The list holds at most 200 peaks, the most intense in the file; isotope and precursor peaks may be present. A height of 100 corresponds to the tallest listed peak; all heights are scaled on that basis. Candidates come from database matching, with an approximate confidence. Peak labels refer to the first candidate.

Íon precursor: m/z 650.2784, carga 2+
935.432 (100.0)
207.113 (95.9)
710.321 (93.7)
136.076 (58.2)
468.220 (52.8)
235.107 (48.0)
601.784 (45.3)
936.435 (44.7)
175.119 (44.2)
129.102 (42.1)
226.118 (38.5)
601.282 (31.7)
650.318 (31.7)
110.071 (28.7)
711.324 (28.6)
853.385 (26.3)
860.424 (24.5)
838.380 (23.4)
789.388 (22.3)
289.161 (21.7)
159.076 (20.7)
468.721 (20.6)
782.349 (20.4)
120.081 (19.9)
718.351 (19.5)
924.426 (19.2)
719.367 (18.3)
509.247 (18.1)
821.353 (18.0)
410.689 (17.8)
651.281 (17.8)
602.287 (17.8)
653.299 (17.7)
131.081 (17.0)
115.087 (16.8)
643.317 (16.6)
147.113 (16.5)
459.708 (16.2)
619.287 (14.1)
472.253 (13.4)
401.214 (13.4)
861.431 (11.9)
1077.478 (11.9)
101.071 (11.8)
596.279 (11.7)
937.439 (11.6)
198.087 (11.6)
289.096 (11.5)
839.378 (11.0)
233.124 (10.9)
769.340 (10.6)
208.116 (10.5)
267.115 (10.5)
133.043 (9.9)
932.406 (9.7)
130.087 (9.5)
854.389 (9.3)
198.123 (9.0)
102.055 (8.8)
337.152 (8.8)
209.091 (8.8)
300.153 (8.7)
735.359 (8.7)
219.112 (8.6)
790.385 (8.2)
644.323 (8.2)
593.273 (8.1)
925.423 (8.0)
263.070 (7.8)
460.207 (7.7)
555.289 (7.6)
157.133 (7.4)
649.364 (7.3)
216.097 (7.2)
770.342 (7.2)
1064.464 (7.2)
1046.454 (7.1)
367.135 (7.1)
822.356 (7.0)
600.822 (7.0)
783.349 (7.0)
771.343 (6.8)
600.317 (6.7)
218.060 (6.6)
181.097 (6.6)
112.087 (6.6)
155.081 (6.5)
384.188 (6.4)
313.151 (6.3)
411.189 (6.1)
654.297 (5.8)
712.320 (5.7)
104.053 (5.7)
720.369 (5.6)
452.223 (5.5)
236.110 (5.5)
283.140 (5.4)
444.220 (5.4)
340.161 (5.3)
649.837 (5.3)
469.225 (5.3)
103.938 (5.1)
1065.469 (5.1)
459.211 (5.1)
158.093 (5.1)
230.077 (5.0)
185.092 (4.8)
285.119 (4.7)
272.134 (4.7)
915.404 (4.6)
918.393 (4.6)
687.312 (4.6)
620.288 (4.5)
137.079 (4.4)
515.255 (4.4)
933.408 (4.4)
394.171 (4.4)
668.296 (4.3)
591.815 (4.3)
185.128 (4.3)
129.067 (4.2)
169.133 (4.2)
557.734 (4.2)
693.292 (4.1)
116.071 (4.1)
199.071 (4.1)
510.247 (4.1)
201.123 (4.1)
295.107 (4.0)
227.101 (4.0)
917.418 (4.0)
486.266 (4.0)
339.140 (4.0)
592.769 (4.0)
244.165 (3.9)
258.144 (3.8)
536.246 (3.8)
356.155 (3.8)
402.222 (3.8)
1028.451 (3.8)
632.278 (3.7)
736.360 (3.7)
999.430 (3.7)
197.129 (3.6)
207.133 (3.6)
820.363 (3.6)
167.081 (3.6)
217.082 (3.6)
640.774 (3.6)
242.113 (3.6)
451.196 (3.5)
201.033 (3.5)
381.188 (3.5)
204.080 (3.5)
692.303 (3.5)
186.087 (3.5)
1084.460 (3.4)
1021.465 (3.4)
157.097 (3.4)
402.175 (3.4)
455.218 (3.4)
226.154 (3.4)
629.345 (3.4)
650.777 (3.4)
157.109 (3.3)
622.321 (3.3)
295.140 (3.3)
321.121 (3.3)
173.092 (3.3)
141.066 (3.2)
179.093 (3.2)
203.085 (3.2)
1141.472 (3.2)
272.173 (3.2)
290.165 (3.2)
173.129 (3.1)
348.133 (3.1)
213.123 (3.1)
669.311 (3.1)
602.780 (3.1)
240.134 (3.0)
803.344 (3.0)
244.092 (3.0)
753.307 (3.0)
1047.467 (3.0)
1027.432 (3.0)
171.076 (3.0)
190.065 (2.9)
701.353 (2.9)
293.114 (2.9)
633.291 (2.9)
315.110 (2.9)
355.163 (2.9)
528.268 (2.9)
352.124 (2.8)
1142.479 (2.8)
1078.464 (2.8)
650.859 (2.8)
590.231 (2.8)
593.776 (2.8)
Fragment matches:
* 175.119 = y1
* 401.214 = y3
* 472.253 = y4
* 619.287 = y5
* 782.349 = y6
* 853.385 = y7
* 924.426 = y8
* 1084.460 = y9
* 1141.472 = y10
* 159.076 = b2
* 216.097 = b3
* 157.109 = y1-H2O
* 158.093 = y1-NH3
* 384.188 = y3-NH3
* 555.289 = y5-CH4SO
* 718.351 = y6-CH4SO
* 789.388 = y7-CH4SO
* 860.424 = y8-CH4SO
* 1077.478 = y10-CH4SO
* 141.066 = b2-H2O
* 198.087 = b3-H2O
* 131.081 = a2
* 289.096 = int(AGC[Carbamidomethyl])
* 102.055 = immonium E
* 104.053 = immonium M
* 112.087 = immonium R-NH3
* 133.043 = immonium C(cam)
* 136.076 = immonium Y
* 137.079 = immonium Y 13C
* 620.288 = y5 13C
* 783.349 = y6 13C
* 790.385 = y7-CH4SO 13C
* 854.389 = y7 13C
* 861.431 = y8-CH4SO 13C
* 925.423 = y8 13C
* 1142.479 = y10 13C
Candidate: SAGC[Carbamidomethyl]AAYM[Oxidation]APER, probability 0.99
Formula: C52H82N16O19S2 | Monoisotopic mass: 1298.5384 Da | Precursor error: +3.0 ppm | Explained intensity: 22% | Bonds covered: 9 of 11 | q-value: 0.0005 | Source protein: Dual specificity mitogen-activated protein kinase kinase 7 (MAP2K7, O14733) | Protein's organism: Homo sapiens | Observed mass: 1298.542 Da | Order not fixed by the main ion series: S1-A2, P10-E11

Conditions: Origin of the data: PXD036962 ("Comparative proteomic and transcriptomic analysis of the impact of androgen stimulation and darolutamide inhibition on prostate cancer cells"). The sample comes from Homo sapiens. The sample: strain: VCaP; material: prostate cancer cell line. Digestion protease: trypsin. Peptides were fragmented with HCD and the spectra were recorded on Q Exactive Plus.